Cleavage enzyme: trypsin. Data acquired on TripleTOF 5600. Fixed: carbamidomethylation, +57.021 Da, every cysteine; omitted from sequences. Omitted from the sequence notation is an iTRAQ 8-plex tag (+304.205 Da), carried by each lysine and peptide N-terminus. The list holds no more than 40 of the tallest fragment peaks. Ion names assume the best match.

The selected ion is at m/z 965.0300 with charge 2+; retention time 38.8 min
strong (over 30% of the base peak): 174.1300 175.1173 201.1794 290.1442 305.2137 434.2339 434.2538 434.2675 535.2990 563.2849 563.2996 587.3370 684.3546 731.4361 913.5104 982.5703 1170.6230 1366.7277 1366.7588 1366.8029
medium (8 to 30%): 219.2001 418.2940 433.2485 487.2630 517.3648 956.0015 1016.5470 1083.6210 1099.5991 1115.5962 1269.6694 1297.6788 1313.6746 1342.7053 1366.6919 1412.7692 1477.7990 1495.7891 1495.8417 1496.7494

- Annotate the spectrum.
  175.1173 y1+; 305.2137 cleaved tag; 434.2538 b1+; 535.2990 a2+; 563.2996 b2+; 587.3370 y5+; 684.3546 y6-NH3+; 956.0015 precursor-H2O++; 1099.5991 y10+; 1115.5962 b8+; 1170.6230 y11+; 1342.7053 b10+; 1366.7588 y13+; 1477.7990 y14-H2O+; 1495.7891 y14+

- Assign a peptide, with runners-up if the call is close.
  EEPVAADVINPMALR (prob. 99%)

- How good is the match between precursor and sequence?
  Taking 965.0245 as the calculated m/z, the error equals +5.7 ppm.

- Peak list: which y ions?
  y1, y5, y10, y11, y13 and y14.